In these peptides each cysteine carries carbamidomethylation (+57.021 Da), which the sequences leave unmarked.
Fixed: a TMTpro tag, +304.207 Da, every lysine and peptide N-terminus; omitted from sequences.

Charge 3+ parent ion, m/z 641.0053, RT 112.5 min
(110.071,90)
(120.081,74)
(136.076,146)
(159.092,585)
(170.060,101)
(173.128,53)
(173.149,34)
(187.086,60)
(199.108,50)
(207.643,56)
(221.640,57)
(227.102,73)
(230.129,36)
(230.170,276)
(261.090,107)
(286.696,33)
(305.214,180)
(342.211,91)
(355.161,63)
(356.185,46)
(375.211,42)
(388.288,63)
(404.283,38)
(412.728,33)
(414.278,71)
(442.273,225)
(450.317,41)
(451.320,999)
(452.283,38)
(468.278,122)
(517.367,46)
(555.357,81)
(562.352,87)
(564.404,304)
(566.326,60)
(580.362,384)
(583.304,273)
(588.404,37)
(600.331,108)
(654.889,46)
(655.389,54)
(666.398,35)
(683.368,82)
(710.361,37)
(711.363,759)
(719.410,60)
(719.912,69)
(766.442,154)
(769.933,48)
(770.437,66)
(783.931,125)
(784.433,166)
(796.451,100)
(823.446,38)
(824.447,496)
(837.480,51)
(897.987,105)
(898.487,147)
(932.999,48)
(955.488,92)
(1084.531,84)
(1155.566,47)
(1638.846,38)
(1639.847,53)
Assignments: y1 at 451.320, y2 at 580.362, y3 at 766.442, y4 at 837.480, b1 at 468.278, b2 at 583.304, b3 at 711.363, b4 at 824.447, b5 at 955.488, b6 at 1084.531, b7 at 1155.566, y2-H2O at 562.352, y3-NH3++ at 375.211, a3 at 683.368, a4 at 796.451, internal ME at 261.090, Y immonium at 136.076, W immonium at 159.092, tag ion at 305.214
Top candidate: YDQLMEAWEK (0.99)
Monoisotopic mass: 1919.9948 Da
Mass error: -0.4 ppm
Share of listed intensity explained: 58%
Neutral mass: 1919.994 Da

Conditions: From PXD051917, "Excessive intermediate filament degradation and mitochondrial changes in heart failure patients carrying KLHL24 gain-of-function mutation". Sample from Homo sapiens. The protein sample was treated with trypsin for digestion. Setup: Orbitrap Exploris 480, HCD.